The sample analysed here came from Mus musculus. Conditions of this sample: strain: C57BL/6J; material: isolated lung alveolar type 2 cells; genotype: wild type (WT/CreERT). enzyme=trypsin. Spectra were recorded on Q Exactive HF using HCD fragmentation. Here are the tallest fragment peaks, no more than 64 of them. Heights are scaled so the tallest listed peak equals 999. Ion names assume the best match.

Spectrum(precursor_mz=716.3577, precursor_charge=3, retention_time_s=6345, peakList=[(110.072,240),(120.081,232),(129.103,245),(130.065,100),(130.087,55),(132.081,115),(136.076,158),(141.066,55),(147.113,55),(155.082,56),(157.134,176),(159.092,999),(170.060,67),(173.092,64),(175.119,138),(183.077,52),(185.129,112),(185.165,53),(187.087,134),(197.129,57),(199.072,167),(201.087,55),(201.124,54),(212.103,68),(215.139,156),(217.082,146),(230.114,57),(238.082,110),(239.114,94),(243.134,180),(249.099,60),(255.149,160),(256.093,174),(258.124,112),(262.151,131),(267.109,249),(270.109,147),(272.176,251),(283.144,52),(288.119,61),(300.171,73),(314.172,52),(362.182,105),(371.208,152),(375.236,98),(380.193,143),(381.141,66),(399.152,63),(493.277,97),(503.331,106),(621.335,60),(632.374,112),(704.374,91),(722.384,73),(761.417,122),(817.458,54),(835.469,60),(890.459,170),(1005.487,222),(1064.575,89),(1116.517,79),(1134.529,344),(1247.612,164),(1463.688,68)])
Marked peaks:
y1: 175.119
y2: 262.151
y3: 375.236
y4: 503.331
y5: 632.374
y6: 761.417
y7: 890.459
y8: 1005.487
y9: 1134.529
y10: 1247.612
y12: 1463.688
b2: 185.129
b3: 371.208
y9-H2O: 1116.517
a2: 157.134
int EAS-H2O: 270.109
int EAS: 288.119
int LEA: 314.172
imm W: 159.092
Call: LAWLEASEIEDEEEKISR (prob. 0.99)
PTMs: none
Chemical formula: C93H147N23O35
Calculated monoisotopic mass: 2146.0430 Da
Intensity explained: 42%
Source protein: Arf-GAP with Rho-GAP domain, ANK repeat and PH domain-containing protein 1 (Arap1, Q4LDD4)
Species: Mus musculus
Observed mass: 2146.051 Da